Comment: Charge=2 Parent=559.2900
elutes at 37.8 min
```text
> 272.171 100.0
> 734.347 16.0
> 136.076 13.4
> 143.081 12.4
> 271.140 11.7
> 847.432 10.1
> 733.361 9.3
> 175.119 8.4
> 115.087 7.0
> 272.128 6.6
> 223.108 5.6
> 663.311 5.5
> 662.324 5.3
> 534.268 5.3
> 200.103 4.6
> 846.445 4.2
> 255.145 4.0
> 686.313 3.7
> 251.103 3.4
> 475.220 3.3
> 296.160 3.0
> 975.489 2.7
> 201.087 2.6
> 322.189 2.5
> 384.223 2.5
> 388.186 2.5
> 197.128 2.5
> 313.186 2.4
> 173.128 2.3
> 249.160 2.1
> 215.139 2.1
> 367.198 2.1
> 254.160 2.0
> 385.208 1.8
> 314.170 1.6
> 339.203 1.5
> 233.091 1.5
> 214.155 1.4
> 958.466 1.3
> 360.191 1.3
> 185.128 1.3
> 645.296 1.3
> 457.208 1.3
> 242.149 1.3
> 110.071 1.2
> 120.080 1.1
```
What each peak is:
ion	m/z
y1	175.119
y2	272.171
y4	534.268
y5	663.311
y6	734.347
y7	847.432
y8	975.489
b2	143.081
b3	271.140
b4	384.223
y2-H2O	254.160
y2-NH3	255.145
y5-H2O	645.296
y8-NH3	958.466
b4-NH3	367.198
a2	115.087
int LA	185.128
int AQ	200.103
int AQ[+0.9840]	201.087
int QL-CO	214.155
int QL	242.149
int AQL	313.186
int LAQ[+0.9840]	314.170
imm. F	120.080
Best candidate: AAQLAQ[+0.9840]FDPR [80%]; alternatively AAQ[+0.9840]LAQFDPR [5%]; alternatively other [15%]
The peaks do not settle the modification site.
Source protein: Glycerol-3-phosphate dehydrogenase [NAD(+)], cytoplasmic (GPD1, P21695)
Location: 26-35
Taxon: Homo sapiens

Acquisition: Sample source (organism): Homo sapiens. Fragmentation method: HCD.